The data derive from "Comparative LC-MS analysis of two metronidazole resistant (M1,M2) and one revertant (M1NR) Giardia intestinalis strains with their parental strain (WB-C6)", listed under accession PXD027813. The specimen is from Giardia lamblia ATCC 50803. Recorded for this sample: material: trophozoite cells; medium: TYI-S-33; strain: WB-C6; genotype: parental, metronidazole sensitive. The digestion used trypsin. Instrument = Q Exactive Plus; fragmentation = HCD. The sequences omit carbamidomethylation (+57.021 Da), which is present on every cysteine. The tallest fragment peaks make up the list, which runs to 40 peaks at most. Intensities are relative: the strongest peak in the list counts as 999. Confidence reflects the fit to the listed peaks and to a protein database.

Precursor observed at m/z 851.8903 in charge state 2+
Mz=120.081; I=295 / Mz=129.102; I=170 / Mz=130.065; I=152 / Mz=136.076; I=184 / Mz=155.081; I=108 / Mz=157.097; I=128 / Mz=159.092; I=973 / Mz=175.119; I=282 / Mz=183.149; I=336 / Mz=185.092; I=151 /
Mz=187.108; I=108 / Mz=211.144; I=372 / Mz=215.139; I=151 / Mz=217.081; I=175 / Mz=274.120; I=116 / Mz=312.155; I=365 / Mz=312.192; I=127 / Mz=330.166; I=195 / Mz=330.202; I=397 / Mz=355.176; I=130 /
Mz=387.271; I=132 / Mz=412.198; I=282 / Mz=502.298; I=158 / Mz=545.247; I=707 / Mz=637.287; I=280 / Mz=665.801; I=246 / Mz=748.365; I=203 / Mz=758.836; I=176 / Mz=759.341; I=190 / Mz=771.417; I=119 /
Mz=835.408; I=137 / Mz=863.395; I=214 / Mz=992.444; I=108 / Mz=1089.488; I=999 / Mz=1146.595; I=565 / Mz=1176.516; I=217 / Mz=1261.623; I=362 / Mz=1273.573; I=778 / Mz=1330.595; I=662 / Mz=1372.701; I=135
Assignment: VSWGPSPEDMDDIVR (confidence 0.99)
Modifications: none | Formula: C73H111N19O26S | Calculated monoisotopic mass: 1701.7668 Da | Error: -0.5 ppm | Matched intensity: 63% | Cleavages seen: 11 of 14 | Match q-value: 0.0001 | Precursor neutral mass: 1701.766 Da
Interpreted peaks:
175.119: y1
387.271: y3
502.298: y4
748.365: y6
863.395: y7
992.444: y8
1089.488: y9
545.247: y9++
1176.516: y10
1273.573: y11
637.287: y11++
1330.595: y12
665.801: y12++
758.836: y13++
187.108: b2
355.176: b3-H2O
412.198: b4-H2O
155.081: int GP
157.097: int PS-CO
185.092: int PS
274.120: int SW
159.092: imm(W)
759.341: y13++ M+1